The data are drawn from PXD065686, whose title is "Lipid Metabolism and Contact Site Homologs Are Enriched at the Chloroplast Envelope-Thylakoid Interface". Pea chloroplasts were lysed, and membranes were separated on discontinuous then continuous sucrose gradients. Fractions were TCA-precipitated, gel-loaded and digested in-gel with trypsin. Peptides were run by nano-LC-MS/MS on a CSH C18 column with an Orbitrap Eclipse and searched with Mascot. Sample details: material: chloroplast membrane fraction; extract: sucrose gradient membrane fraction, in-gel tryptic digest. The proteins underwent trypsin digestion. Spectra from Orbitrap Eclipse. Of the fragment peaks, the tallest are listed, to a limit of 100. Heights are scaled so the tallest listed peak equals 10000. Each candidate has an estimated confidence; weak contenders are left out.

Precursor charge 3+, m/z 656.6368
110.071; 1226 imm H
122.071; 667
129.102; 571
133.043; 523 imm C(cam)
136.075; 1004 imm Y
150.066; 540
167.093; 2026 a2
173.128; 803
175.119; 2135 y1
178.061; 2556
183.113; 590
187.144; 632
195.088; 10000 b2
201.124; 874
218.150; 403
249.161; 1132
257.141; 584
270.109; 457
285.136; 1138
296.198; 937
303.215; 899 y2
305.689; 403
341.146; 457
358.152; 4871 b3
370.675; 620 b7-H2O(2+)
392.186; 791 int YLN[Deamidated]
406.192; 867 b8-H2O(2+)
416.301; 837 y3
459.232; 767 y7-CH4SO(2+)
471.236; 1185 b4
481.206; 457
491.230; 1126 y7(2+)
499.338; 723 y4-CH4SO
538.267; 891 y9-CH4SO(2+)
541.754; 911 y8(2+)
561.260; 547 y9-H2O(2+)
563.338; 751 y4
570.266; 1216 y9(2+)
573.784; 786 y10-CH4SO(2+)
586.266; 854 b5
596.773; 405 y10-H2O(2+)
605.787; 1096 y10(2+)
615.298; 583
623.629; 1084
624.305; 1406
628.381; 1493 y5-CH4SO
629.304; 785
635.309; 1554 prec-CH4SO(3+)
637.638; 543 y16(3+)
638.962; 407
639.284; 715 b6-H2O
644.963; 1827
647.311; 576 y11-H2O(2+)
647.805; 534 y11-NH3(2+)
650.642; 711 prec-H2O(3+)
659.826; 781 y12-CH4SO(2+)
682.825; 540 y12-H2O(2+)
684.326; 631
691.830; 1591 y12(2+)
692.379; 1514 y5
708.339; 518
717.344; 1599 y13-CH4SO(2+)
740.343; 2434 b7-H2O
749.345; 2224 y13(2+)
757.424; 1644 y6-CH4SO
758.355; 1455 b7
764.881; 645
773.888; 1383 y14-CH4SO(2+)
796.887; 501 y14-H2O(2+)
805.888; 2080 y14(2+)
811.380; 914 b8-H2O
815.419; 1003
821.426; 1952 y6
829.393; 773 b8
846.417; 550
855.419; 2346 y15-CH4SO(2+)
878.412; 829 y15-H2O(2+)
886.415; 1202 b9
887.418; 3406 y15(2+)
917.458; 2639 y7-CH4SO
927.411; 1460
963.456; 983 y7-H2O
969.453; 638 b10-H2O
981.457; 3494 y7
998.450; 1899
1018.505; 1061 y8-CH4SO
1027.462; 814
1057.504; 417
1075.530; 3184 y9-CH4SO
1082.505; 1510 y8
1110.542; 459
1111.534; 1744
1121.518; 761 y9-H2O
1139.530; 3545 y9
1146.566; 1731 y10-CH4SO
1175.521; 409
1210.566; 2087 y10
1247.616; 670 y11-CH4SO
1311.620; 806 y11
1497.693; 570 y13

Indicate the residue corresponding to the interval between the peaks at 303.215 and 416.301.
Gap of 113.086 observed, consistent with residue mass 113.084 for leucine or isoleucine (L/I).

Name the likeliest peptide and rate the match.
GHYLN[Deamidated]ATAGTC[Carbamidomethyl]EEM[Oxidation]LKR
P(correct): 99%